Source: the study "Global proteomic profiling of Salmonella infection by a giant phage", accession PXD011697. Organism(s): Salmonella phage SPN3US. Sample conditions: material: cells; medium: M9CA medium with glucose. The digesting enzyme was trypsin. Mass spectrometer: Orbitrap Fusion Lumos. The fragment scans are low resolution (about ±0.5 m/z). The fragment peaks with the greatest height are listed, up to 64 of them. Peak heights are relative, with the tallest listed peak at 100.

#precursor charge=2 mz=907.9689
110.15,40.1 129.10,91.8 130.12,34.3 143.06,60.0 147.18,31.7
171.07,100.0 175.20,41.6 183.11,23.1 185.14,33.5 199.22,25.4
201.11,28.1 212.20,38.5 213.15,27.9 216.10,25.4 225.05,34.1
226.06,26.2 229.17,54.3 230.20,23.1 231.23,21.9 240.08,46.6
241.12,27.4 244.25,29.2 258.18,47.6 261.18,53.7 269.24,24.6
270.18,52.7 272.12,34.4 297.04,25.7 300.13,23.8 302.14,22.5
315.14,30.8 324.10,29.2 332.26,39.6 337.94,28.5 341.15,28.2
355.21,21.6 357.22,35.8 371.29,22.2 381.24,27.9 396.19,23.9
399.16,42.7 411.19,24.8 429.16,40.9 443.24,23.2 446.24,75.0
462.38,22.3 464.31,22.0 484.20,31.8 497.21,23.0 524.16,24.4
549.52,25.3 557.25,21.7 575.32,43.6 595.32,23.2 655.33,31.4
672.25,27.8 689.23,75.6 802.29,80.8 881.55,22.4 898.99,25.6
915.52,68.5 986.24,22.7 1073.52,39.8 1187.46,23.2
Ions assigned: 147.18 -> y1 +K | 261.18 -> y2 +N | 332.26 -> y3 +A | 446.24 -> y4 +N | 575.32 -> y5 +E | 689.23 -> y6 +N | 802.29 -> y7 +L | 915.52 -> y8 +L | 1073.52 -> y10 +SA | 1187.46 -> y11 +N | 171.07 -> b2 +GL | 270.18 -> b3 +V | 399.16 -> b4 +E | 129.10 -> y1-H2O | 557.25 -> y5-H2O | 672.25 -> y6-NH3 | 381.24 -> b4-H2O | 143.06 -> a2 | 371.29 -> a4 | 898.99 -> precursor-H2O^2+
Match: GLVEQTNSALLNENANK
ID confidence: 99%
PTMs: none
Calculated mass: 1813.9170 Da
Explained intensity: 44%
Backbone bonds with an ion: 13 of 16
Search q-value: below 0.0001
Measured neutral mass: 1813.923 Da